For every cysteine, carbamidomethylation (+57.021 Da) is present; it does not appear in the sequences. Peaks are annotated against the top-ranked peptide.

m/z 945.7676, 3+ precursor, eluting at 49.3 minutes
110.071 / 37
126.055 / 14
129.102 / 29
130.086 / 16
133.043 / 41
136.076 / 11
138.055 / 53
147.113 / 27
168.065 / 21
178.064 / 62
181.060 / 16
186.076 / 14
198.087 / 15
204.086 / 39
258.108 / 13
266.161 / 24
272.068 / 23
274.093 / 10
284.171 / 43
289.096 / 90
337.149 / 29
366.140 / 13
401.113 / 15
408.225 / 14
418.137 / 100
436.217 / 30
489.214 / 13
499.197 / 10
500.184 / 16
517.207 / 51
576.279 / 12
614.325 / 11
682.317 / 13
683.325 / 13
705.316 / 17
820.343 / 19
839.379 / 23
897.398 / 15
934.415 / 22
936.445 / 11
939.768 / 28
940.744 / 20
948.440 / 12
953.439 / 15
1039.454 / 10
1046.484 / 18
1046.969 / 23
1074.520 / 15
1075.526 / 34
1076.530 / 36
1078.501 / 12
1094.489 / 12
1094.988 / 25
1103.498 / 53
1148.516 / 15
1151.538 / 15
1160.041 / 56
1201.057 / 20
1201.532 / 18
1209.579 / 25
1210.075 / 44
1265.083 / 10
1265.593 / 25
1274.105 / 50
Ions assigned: 418.137 b3; 289.096 b2; 1160.041 y18++; 1103.498 y17++; 517.207 b4; 1274.105 y20++; 1210.075 y19++ isotope; 284.171 y2; 133.043 a1; 110.071 immonium H; 129.102 y1-H2O; 939.768 precursor-H2O+++; 147.113 y1; 1094.988 y17-NH3++; 1209.579 y19++; 1265.593 y20-NH3++; 266.161 y2-H2O; 272.068 b2-NH3; 839.379 y13++; 1201.057 y19-NH3++; 820.343 y6; 1046.484 y16++; 705.316 y5; 130.086 y1-NH3; 500.184 b4-NH3; 1151.538 y18-NH3++; 953.439 y15++; 401.113 b3-NH3; 1148.516 y9; 258.108 int. QE; 489.214 a4; 576.279 y4; 1094.489 y17-H2O++; 948.440 y7; 136.076 immonium Y; 499.197 b4-H2O; 1265.083 y20-H2O++
Candidate: CQEVINWLDRNQMAEKDEYEHK
Conf.: 99%
Mods: only the fixed ones
Theoretical neutral mass: 2834.2752 Da
Precursor mass error: +2.0 ppm
Matched intensity: 64%
Organism: Homo sapiens
Neutral mass: 2834.281 Da
Order not shown by the fragments: C1-Q2, L8-D9, R10-M13, A14-E15, Y19-E20

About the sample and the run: The origin of the sample is Homo sapiens. Conditions of this sample: material: ejaculated spermatozoa. Protein digestion was performed with trypsin. Fragmentation was carried out by HCD.